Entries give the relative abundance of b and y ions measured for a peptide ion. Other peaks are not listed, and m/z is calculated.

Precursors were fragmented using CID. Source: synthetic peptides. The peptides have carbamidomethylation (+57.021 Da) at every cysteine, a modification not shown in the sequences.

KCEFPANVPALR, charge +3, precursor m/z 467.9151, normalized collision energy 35
175.119	1	y1
228.650	19	y4++
278.184	2	y5++
283.126	3	b4++
288.203	1	y2
331.652	8	b5++
335.206	5	y6++
359.240	7	y3
367.171	9	b6++
418.175	2	b3
419.251	4	y8++
424.192	19	b7++
456.293	100	y4
473.726	9	b8++
522.253	1	b9++
555.361	4	y5
565.244	10	b4
669.404	7	y6
733.334	6	b6
847.377	15	b7
946.445	6	b8

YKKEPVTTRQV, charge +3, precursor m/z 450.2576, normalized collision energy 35
252.150	4	y4++
275.155	7	b4++
292.166	9	b2
302.674	7	y5++
323.682	4	b5++
373.216	57	b6++
400.735	13	y7++
402.246	24	y3
420.261	2	b3
423.740	26	b7++
465.256	4	y8++
474.263	4	b8++
503.294	43	y4
529.304	26	y9++
549.303	11	b4
593.351	11	y10++
604.341	100	y5
703.410	2	y6
745.424	9	b6
800.462	4	y7

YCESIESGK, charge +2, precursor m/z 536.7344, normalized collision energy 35
204.134	2	y2
291.166	13	y3
324.101	33	b2
420.209	10	y4
453.144	10	b3
455.203	15	y8++
620.325	27	y6
653.260	2	b5
749.368	100	y7
782.303	11	b6
909.398	12	y8
926.356	1	b8

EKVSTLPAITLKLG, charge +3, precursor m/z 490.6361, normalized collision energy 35
189.123	7	y2
222.626	1	b4++
258.145	1	b2
266.179	5	y5++
317.218	6	y3
322.721	16	y6++
329.692	5	b6++
357.213	4	b3
358.239	4	y7++
378.219	8	b7++
406.766	100	y8++
413.737	20	b8++
430.302	28	y4
444.245	15	b4
463.308	25	y9++
470.279	41	b9++
520.803	17	b10++
531.350	55	y5
545.293	2	b5
557.348	2	y11++
577.345	5	b11++
606.882	5	y12++
641.392	64	b12++
644.434	15	y6
658.377	30	b6
670.929	2	y13++
697.935	23	b13++
715.471	5	y7
812.524	8	y8
826.467	9	b8
939.551	2	b9

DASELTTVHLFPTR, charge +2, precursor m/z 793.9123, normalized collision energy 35
274.103	1	b3
276.167	2	y2
373.219	37	y3
403.146	3	b4
435.253	2	y7++
485.777	1	y8++
516.230	6	b5
520.288	60	y4
534.272	1	b10++
536.301	5	y9++
592.843	18	y10++
607.806	3	b11++
617.278	5	b6
633.372	30	y5
656.333	2	b12++
657.364	6	y11++
700.880	18	y12++
706.856	2	b13++
718.325	6	b7
736.399	32	y13++
770.431	100	y6
817.394	4	b8
869.499	26	y7
954.453	24	b9
970.547	32	y8
1067.537	47	b10
1071.595	41	y9
1184.679	11	y10
1214.605	46	b11
1313.721	2	y11
1412.706	3	b13

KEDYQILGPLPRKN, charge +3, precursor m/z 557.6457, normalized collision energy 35
258.145	7	b2
261.156	4	y2
268.621	22	b4++
314.200	7	y5++
332.650	7	b5++
362.727	41	y6++
373.172	15	b3
389.193	19	b6++
391.238	48	y7++
417.257	7	y3
445.735	56	b7++
447.780	30	y8++
474.245	15	b8++
504.322	30	y9++
514.310	96	y4
522.772	48	b9++
536.235	37	b4
627.394	11	y5
627.840	7	b11++
649.883	33	y11++
664.294	41	b5
705.891	7	b12++
707.396	74	y12++
724.446	59	y6
769.938	22	b13++
771.917	100	y13++
777.378	74	b6
781.468	100	y7
890.462	22	b7
894.552	19	y8
947.483	26	b8

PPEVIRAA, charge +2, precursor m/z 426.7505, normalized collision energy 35
195.113	3	b2
317.193	2	y3
324.155	3	b3
346.708	5	b6++
378.224	100	y7++
382.227	4	b7++
430.277	2	y4
529.346	13	y5
658.388	11	y6
755.441	21	y7

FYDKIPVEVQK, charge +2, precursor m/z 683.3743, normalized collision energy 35
275.171	2	y2
311.139	3	b2
374.240	5	y3
426.166	9	b3
470.795	3	y8++
503.282	4	y4
528.308	8	y9++
554.261	19	b4
602.351	1	y5
610.322	5	b10++
667.345	48	b5
699.404	100	y6
812.488	28	y7
863.466	3	b7
940.583	8	y8
992.509	7	b8
1055.609	12	y9
1091.577	6	b9
1219.636	5	b10

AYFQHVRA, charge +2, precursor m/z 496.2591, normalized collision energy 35
235.108	13	b2
241.645	4	y4++
246.156	14	y2
324.150	1	b5++
345.224	19	y3
379.209	62	y6++
382.176	8	b3
451.735	22	b7++
460.741	100	y7++
482.283	49	y4
510.235	2	b4
610.342	33	y5
647.294	9	b5
746.362	15	b6
757.410	39	y6

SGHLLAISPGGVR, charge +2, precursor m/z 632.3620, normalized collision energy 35
282.120	22	b3
346.708	1	b7++
388.230	3	y4
395.204	32	b4
435.264	2	y9++
485.283	43	y5
508.288	59	b5
560.335	48	y11++
572.315	77	y6
579.325	54	b6
588.846	1	y12++
685.399	65	y7
692.409	54	b7
756.436	100	y8
779.441	31	b8
869.520	77	y9
876.494	2	b9
982.604	24	y10
1089.605	2	b12

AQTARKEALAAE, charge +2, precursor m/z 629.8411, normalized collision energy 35
200.103	13	b2
219.098	9	y2
290.135	7	y3
301.151	7	b3
328.696	3	b6++
372.188	3	b4
393.217	5	b7++
403.219	6	y4
428.735	16	b8++
474.256	3	y5
479.769	4	y9++
485.277	38	b9++
520.796	72	b10++
528.289	15	b5
530.293	21	y10++
556.315	100	b11++
594.323	9	y11++
603.298	9	y6
656.384	21	b6
731.393	6	y7
785.426	29	b7
856.464	40	b8
887.495	5	y8
958.532	5	y9
969.548	47	b9
1040.585	17	b10
1059.579	16	y10
1111.622	3	b11

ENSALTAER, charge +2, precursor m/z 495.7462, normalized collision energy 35
175.119	5	y1
244.093	3	b2
295.169	2	y5++
304.162	14	y2
331.125	2	b3
374.203	3	y7++
375.199	38	y3
402.162	3	b4
476.246	100	y4
515.246	4	b5
589.330	40	y5
616.294	2	b6
660.367	8	y6
747.400	13	y7

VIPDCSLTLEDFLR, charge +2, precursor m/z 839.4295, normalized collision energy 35
550.298	1	y4
679.341	2	y5
733.353	100	y12++
792.425	1	y6
893.473	3	y7
1465.699	4	y12